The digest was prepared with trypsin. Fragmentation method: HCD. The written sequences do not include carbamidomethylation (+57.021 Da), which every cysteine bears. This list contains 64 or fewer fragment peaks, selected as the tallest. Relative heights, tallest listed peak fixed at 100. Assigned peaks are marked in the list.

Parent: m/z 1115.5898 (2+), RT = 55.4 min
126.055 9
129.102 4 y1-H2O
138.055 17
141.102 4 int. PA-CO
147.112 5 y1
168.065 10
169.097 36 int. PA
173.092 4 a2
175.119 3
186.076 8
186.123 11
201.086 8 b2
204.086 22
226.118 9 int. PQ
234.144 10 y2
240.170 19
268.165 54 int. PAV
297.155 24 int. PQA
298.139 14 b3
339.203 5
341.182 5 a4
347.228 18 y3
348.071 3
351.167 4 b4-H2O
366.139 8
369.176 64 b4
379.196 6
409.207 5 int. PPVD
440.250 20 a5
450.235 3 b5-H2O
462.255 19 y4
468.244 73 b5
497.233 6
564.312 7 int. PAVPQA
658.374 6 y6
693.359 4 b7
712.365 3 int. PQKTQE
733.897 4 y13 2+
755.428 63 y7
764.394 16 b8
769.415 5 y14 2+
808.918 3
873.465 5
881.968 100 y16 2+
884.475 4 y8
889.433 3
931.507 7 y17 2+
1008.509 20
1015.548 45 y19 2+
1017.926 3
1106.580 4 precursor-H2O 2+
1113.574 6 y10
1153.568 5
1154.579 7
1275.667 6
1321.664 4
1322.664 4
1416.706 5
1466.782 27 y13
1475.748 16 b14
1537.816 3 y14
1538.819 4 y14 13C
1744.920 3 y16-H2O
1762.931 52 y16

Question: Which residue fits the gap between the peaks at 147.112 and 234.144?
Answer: The difference is 87.032, which corresponds to serine (S), residue mass 87.032.

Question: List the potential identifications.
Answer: AEPAVPQAPQKTQEPPVDLSK (prob. 99%)